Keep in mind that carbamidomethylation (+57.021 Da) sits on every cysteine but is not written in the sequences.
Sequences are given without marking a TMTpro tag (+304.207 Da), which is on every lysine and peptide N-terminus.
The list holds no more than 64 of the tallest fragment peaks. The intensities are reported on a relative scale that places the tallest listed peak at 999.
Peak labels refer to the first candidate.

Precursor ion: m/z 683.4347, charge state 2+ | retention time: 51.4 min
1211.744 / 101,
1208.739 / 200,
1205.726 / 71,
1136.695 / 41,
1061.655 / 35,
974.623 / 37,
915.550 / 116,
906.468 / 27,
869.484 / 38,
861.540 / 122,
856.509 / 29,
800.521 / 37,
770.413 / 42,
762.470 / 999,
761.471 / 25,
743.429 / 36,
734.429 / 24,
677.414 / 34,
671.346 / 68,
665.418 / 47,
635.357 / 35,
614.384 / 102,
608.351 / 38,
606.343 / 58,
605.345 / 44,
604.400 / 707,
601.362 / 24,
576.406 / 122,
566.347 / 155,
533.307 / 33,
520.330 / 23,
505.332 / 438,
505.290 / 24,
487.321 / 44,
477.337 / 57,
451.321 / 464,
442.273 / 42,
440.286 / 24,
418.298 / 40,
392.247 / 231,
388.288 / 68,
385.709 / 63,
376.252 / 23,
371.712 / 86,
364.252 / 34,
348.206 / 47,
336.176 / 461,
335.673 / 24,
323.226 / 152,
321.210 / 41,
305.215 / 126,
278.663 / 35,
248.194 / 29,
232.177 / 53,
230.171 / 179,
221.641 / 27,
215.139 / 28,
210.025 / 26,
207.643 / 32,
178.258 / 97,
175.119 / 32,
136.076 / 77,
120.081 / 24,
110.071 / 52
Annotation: 451.321 y1+ +K, 566.347 y2+ +D, 665.418 y3+ +V, 762.470 y4+ +P, 861.540 y5+ +V, 974.623 y6+ +L, 392.247 b1+ +S, 505.332 b2+ +L, 604.400 b3+ +V, 800.521 b5+ +PV, 915.550 b6+ +D, 487.321 b2-H2O+, 364.252 a1+, 477.337 a2+, 576.406 a3+, 305.215 intact tag
Best hit: SLVPVDK
Reliability: 99%
Monoisotopic mass: 1364.8524 Da; Mass error: +1.8 ppm; Explained intensity: 56%; Order not fixed by the main ion series: none

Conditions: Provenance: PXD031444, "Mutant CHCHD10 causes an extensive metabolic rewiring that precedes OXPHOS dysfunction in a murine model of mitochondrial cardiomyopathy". Species: Mus musculus. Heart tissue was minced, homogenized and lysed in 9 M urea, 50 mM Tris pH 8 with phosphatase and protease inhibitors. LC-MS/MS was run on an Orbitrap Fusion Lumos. Recorded for this sample: material: heart. Digested with trypsin. The spectra come from Orbitrap Fusion Lumos, and fragmentation was by HCD.